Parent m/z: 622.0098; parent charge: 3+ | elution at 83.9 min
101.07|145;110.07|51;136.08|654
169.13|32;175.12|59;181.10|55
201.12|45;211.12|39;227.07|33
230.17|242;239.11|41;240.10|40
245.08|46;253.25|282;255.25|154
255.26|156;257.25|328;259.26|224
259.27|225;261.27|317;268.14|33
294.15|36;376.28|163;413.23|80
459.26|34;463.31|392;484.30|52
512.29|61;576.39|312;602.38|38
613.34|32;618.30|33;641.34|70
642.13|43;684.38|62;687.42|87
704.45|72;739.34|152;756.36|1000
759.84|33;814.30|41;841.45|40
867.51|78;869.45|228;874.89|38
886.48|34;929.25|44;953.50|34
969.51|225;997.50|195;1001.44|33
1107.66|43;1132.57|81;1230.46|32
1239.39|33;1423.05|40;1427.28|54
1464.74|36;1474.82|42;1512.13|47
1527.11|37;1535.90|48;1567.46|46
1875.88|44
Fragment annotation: 376.28 = y1+ +K(+229.16), 463.31 = y2+ +S, 576.39 = y3+ +L, 704.45 = y4+ +Q, 867.51 = y5+ +Y, 413.23 = b3+ +RQQ, 512.29 = b4+ +V, 641.34 = b5+ +E, 756.36 = b6+ +D, 869.45 = b7+ +L, 997.50 = b8+ +Q, 687.42 = y4-NH3+, 268.14 = b2-NH3+, 739.34 = b6-NH3+, 484.30 = a4+, 613.34 = a5+, 841.45 = a7+, 969.51 = a8+, 201.12 = int LS, 227.07 = int ED-H2O, 245.08 = int ED, 101.07 = Imm-Q, 136.08 = Imm-Y, 230.17 = tag ion
Rank 1: RQQVEDLQYQLSK(+229.16)
Posterior probability: 99%
Precursor mass error: +1.2 ppm; Cleavages seen: 10 of 12; Source protein: Myosin heavy chain (MGAL_10B062845, A0A8B6EPW8); Residues: 600-612; Protein's organism: Mytilus galloprovincialis; Order not shown by the fragments: R1-Q3

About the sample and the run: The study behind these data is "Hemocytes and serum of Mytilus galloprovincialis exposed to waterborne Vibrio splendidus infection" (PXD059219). Sample organism: Mytilus galloprovincialis. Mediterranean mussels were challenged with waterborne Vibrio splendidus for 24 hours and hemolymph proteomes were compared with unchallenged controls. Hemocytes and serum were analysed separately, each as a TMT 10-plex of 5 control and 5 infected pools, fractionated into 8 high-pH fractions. Sample details: run type: fraction series; material: hemocytes; tmt mix: 5 control and 5 Vibrio splendidus infected pools; fraction: high pH fraction 3. The digest was prepared with trypsin. Instrument used: LTQ Orbitrap Elite.